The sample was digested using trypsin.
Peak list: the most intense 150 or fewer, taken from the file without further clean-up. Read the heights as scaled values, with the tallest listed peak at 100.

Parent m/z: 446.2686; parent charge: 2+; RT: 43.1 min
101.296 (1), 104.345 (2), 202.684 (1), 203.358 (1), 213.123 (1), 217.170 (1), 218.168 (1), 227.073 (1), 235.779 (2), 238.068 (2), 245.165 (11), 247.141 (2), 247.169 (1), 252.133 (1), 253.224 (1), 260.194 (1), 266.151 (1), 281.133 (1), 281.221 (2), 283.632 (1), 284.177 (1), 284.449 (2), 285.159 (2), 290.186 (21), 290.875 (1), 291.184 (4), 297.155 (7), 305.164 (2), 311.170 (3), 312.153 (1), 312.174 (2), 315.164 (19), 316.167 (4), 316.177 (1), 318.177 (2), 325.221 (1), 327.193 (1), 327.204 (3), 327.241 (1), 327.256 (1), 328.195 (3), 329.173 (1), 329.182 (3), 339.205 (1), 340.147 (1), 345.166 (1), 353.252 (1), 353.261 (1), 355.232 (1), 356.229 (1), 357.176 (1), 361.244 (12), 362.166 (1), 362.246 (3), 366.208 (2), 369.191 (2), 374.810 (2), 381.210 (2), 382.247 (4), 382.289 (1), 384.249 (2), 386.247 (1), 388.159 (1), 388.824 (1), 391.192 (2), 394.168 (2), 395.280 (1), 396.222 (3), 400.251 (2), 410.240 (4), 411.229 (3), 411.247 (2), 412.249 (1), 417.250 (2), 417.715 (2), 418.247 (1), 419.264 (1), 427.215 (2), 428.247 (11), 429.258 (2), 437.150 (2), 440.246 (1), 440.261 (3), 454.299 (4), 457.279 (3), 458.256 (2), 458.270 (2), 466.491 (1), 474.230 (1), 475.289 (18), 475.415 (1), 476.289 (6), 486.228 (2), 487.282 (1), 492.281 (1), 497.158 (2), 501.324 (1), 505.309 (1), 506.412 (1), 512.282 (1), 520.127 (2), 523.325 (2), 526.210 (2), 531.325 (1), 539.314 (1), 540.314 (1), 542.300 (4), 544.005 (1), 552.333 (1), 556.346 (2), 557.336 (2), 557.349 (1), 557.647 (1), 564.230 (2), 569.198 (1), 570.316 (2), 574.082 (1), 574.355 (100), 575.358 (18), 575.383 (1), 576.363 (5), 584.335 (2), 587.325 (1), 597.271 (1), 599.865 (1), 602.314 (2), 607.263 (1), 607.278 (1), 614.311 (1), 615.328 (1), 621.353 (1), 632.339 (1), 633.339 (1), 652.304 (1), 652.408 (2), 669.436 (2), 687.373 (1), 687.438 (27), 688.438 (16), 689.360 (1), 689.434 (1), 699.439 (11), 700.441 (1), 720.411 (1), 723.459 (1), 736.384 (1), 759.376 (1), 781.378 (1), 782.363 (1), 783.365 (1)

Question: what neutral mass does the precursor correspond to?
The neutral mass is 890.523 Da, from (m/z − 1.00728) × 2.

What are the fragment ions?
260.19  y2
290.19  a2
297.16  int VNT-H2O
311.17  int NTL-H2O
315.16  int VNT
316.17  int VNT iso1
318.18  b2
327.20  int IVN
329.18  int NTL
361.24  y3
362.25  y3 iso1
417.25  b3
428.25  int IVNT
457.28  y4-H2O
458.26  y4-NH3
475.29  y4
476.29  y4 iso1
556.35  y5-H2O
557.35  y5-H2O iso1
574.36  y5
575.36  y5 iso1
576.36  y5 iso2
632.34  b5
669.44  y6-H2O
687.44  y6
688.44  y6 iso1

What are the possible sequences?
(+57.02)-FIVNTLK
Certainty: 0.85

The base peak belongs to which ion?
Assignment for m/z 574.355: y5, i.e. the last 5 residues (VNTLK), charge 1+.

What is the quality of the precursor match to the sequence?
The expected m/z is 446.2686, making the error +0.1 ppm.

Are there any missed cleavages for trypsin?
No missed sites.

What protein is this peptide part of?
Replication protein A 70 kDa DNA-binding subunit (RPA1, P27694), residues 82 to 88 (not unique: other genes encoding it, 2).